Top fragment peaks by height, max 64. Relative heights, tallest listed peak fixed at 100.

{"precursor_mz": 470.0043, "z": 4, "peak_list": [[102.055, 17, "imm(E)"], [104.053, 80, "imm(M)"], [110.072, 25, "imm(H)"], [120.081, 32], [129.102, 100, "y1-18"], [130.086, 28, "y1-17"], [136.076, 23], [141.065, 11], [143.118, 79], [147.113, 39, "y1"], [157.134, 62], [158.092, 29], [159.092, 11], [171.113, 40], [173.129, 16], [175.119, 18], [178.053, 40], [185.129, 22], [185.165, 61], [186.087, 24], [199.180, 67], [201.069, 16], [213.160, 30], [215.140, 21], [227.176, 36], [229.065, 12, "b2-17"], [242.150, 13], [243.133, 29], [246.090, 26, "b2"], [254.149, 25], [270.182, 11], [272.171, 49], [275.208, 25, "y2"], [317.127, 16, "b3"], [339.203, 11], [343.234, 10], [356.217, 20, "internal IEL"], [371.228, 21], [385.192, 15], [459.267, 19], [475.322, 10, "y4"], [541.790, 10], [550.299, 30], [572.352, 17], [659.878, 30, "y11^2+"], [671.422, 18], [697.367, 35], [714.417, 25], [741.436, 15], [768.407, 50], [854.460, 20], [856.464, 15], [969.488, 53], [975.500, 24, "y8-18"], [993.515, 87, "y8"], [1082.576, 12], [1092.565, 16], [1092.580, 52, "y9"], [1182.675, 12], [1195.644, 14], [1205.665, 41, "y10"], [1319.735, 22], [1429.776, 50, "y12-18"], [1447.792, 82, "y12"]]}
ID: MNAIELLVHDHETVKK
Confidence in the match: confident, 99%
Formula: C82H137N23O25S
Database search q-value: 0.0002
Observed mass: 1875.988 Da
Residues the ladder does not order: M1-N2, H9-E12, T13-V14

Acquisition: The proteins underwent trypsin digestion. These are deconvoluted peaks, so an ion of higher charge, the precursor included, can appear at its 1+ m/z.